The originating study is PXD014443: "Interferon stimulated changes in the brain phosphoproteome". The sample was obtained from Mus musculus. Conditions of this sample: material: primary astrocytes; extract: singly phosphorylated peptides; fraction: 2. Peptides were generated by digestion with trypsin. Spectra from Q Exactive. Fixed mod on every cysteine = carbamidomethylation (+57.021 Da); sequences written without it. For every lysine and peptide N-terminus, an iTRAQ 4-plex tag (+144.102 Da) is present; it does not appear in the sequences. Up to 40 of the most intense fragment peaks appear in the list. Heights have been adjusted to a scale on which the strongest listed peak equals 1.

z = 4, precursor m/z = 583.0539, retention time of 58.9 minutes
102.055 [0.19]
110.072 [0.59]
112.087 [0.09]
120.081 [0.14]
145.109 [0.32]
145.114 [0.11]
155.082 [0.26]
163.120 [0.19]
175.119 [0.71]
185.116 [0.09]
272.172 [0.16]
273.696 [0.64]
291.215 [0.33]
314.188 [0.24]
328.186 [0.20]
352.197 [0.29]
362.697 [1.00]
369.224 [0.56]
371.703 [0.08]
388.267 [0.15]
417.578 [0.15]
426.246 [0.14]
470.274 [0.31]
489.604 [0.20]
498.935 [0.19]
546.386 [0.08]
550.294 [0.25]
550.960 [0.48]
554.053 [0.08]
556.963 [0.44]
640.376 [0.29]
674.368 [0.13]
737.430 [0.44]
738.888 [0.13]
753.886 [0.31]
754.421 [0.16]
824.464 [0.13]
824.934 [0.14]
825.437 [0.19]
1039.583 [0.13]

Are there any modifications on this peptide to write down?
Yes. What should be reported: phosphorylation on S5.

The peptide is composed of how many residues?
Number of residues: 18.

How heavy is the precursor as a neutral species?
The expression (m/z − 1.00728) × 4 evaluates to 2328.186 Da.

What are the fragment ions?
175.119 -> y1; 272.172 -> y2; 369.224 -> y3; 185.116 -> y3^2; 470.274 -> y4; 640.376 -> y6; 737.430 -> y7; 824.464 -> y8; 754.421 -> y13^2; 328.186 -> b4^2; 352.197 -> y3-17; 362.697 -> b5-98^2; 824.934 -> b13-98^2; 155.082 -> internal-PG; 102.055 -> immonium E; 112.087 -> immonium R-17; 145.109 -> intact tag; 825.437 -> b13-98^2 iso1

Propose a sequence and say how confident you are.
1. ERPQS(+79.97)PGKQESPGITPPR [0.99]